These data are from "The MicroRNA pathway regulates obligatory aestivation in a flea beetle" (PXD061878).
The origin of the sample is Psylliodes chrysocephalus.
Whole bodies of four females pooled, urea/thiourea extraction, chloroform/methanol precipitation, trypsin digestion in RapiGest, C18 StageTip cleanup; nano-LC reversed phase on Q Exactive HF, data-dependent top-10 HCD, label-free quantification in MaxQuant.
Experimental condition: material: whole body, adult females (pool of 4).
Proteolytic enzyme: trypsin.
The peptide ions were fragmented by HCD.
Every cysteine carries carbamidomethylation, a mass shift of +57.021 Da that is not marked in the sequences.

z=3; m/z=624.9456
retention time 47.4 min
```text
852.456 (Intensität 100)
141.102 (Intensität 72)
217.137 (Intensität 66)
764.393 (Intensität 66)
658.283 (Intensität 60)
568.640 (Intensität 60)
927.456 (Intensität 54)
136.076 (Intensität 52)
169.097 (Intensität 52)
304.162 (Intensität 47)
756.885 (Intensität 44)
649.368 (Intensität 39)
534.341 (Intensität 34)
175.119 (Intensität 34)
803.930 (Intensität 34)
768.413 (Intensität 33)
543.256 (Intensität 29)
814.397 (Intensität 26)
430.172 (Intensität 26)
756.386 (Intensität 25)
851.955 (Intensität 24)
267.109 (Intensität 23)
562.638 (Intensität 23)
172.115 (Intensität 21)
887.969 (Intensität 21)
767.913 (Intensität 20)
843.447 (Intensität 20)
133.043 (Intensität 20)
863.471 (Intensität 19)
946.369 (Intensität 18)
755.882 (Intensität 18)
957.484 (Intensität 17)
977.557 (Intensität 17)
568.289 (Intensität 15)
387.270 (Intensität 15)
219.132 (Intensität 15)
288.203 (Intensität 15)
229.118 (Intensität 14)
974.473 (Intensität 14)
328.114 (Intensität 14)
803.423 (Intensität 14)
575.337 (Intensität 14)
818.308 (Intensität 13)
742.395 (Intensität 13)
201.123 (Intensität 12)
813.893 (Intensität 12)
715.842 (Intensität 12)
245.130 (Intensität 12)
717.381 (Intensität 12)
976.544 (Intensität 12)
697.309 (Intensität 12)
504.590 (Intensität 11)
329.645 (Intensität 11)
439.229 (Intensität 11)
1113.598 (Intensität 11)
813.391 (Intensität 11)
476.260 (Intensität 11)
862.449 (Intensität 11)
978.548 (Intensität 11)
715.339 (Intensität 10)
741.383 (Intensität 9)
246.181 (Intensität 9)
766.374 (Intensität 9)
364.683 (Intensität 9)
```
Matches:
- HEYLDCQYDDFVIR (high, 99%)
Formula: C83H117N21O27S; Calculated mass: 1871.8148 Da; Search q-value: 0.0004; Source protein: NADH dehydrogenase [ubiquinone] 1 beta subcomplex subunit 7 (PSYICH_LOCUS15451, A0A9P0DB35); Protein positions: 92-105; Protein's organism: Psylliodes chrysocephalus; Measured neutral mass: 1871.815 Da; Residues whose order the peaks leave open: H1-E2
Annotated peaks:
133.043 immonium C(cam)
136.076 immonium Y
175.119 y1
267.109 b2
288.203 y2
329.645 b5 2+
387.270 y3
430.172 b3
534.341 y4
543.256 b4
649.368 y5
658.283 b5
764.393 y6
818.308 b6
927.456 y7
946.369 b7